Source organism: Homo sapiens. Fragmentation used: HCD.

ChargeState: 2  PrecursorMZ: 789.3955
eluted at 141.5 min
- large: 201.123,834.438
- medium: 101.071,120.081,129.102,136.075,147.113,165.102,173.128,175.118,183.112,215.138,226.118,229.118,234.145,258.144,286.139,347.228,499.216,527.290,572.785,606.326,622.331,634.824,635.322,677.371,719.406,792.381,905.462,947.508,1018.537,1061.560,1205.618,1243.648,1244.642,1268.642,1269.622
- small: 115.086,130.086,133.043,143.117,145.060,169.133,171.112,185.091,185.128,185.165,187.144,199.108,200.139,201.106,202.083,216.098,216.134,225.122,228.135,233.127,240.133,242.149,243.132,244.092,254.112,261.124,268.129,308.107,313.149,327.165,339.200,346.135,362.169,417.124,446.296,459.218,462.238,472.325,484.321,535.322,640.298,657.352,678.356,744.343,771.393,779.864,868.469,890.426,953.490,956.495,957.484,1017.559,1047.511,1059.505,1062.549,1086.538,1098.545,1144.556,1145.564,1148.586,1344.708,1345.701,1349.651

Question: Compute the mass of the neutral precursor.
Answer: Applying (m/z − 1.00728) × 2 yields 1576.776 Da.

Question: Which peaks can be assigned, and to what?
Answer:
mz,ion
147.113,y1 +K
234.145,y2 +S
347.228,y3 +I
446.296,y4 +V
606.326,y5 +C[Carbamidomethyl]
719.406,y6 +L
834.438,y7 +D
947.508,y8 +I
1061.560,y9 +N
1148.586,y10 +S
1205.618,y11 +G
1349.651,y13 +GS
229.118,b2 +DL
286.139,b3 +G
744.343,b8
129.102,y1-H2O
130.086,y1-NH3
216.134,y2-H2O
268.129,b3-H2O
499.216,b6-H2O
201.123,a2
258.144,a3
202.083,int(GSG)
346.135,int(SGSN)
133.043,imm C(cam)

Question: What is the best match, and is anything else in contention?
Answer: DLGSGSNIDLC[Carbamidomethyl]VISK
ID confidence: confident
Alternative assignments: n/a

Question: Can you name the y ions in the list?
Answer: y1, y2, y3, y4, y5, y6, y7, y8, y9, y10, y11 and y13.

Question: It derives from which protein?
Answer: Proteasome subunit beta type-7 (PSMB7, Q99436), residues 209 to 223.

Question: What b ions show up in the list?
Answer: b2, b3 and b8.